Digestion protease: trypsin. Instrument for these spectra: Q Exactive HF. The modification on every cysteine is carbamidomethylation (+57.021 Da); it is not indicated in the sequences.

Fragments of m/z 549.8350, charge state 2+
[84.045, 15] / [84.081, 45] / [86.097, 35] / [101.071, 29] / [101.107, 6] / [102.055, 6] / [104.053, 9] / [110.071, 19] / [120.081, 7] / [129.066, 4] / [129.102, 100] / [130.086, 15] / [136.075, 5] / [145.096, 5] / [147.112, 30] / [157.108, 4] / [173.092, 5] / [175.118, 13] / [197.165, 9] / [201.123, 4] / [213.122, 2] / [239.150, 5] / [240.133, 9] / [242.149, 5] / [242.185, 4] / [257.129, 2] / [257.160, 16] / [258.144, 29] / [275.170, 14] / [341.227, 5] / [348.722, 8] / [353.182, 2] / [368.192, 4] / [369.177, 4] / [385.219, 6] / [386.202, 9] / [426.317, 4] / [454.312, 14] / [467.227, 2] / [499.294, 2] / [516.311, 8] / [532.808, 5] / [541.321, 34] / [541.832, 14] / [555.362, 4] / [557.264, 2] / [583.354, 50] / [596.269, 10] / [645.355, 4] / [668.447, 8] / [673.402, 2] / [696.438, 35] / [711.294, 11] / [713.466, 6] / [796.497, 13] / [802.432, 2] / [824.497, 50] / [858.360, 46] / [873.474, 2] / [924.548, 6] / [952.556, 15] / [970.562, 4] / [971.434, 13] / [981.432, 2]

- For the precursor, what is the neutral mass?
  Using (m/z − 1.00728) × 2, the mass is 1097.655 Da.

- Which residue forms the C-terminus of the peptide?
  Lysine, symbol K.

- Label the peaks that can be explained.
    147.112 y1 +K
  275.170 y2 +Q
  516.311 y4 +LQ
  645.355 y5 +E
  341.227 b3 +RAL
  454.312 b4 +I
  583.354 b5 +E
  696.438 b6 +L
  348.722 b6^2+
  824.497 b7 +Q
  952.556 b8 +Q
  129.102 y1-H2O
  130.086 y1-NH3
  257.160 y2-H2O
  258.144 y2-NH3
  385.219 y3-H2O
  386.202 y3-NH3
  924.548 y8-H2O
  426.317 a4
  555.362 a5
  668.447 a6
  796.497 a7
  541.321 p-NH3^2+
  242.149 int. LQ
  84.045 immonium E-H2O
  84.081 immonium K-NH3
  86.097 immonium L/I
  101.071 immonium Q
  101.107 immonium K
  102.055 immonium E

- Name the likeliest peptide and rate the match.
  1. RALIELQQK (0.99)

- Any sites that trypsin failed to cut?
  1 altogether: after R1.

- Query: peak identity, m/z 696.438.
  Ion: b6. m/z: 696.438. Corresponds to the first 6 residues (RALIEL), charge 1+.